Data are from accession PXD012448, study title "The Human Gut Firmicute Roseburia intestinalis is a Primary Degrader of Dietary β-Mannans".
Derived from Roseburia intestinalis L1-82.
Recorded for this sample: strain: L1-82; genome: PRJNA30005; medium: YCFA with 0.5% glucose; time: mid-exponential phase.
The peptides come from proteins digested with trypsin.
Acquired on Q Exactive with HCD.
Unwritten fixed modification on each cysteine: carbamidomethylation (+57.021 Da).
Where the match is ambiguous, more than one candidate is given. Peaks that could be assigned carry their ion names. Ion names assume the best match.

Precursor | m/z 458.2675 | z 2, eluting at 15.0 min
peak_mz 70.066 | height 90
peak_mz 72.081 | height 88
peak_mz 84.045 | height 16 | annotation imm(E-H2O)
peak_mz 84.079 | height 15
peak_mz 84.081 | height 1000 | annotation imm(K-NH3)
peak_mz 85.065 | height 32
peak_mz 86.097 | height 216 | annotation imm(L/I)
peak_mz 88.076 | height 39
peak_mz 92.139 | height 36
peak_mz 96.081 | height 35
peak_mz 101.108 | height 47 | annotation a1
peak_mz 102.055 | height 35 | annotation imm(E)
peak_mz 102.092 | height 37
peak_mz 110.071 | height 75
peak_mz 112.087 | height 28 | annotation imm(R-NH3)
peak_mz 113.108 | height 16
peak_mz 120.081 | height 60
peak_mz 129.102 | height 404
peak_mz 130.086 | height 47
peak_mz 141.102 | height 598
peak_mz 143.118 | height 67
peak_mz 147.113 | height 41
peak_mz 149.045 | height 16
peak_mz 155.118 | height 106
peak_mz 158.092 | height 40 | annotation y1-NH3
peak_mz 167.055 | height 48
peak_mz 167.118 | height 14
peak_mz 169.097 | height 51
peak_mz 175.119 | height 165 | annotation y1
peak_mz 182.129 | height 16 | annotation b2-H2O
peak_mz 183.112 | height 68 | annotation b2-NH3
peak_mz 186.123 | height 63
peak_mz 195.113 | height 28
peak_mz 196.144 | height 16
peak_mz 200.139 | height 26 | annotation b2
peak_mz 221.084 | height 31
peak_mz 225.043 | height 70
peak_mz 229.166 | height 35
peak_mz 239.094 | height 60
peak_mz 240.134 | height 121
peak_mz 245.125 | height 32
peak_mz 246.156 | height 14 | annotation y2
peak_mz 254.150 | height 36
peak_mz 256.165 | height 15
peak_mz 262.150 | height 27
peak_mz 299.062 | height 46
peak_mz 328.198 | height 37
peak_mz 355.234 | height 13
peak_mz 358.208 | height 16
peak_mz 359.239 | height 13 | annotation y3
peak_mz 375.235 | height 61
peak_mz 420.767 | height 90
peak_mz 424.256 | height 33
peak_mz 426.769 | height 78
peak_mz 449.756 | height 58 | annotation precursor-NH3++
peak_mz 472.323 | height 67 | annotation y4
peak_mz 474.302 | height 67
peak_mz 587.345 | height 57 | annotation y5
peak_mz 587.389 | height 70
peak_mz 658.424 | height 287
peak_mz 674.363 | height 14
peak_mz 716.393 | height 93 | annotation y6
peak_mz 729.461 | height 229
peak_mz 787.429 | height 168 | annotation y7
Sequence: KAEDLLAR
Conf.: 0.99
PTMs: none | Elemental formula: C39H70N12O13 | Precursor error: +2.1 ppm | Share of listed intensity explained: 38% | Backbone bonds with an ion: 7 of 7 | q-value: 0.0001